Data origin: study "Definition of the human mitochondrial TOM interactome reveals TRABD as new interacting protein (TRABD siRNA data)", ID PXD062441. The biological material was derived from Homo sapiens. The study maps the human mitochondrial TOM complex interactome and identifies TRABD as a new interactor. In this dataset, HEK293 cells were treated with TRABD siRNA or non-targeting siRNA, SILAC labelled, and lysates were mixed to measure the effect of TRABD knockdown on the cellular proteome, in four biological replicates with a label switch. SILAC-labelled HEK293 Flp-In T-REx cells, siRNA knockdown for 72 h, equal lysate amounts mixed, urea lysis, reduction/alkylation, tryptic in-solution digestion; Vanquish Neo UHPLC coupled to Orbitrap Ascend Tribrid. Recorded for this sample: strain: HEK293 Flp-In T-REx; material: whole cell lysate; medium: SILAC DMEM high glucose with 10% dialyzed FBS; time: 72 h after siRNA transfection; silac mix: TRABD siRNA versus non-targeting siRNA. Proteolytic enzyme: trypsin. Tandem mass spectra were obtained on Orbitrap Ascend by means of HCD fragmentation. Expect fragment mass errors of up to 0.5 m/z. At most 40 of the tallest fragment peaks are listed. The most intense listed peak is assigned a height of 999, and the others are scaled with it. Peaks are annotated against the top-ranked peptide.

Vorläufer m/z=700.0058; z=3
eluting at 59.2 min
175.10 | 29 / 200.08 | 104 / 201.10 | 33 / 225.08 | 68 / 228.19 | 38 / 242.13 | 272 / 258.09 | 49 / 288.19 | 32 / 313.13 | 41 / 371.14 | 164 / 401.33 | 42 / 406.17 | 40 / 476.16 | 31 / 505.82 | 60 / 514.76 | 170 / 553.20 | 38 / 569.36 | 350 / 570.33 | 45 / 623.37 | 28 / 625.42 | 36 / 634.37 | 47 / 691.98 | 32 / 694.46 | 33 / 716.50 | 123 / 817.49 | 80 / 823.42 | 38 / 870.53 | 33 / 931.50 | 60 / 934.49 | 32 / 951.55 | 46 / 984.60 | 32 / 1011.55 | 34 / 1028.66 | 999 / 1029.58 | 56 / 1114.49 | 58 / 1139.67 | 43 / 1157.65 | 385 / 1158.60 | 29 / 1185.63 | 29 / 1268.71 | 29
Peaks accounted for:
| m/z | ion |
|---|---|
| 623.37 | y5 |
| 694.46 | y6 +A |
| 823.42 | y7 +E |
| 951.55 | y8 +Q |
| 1114.49 | y9 +Y |
| 1185.63 | y10 +A |
| 228.19 | b2 +[Carbamidomethyl]-GI |
| 570.33 | b5 +VDQ |
| 984.60 | b9 |
| 934.49 | y8-17 |
| 553.20 | b5-17 |
| 200.08 | a2 |
Best hit: [Carbamidomethyl]-GIVDQSQQAYQEAFEISK - 0.40
Measured neutral mass: 2096.996 Da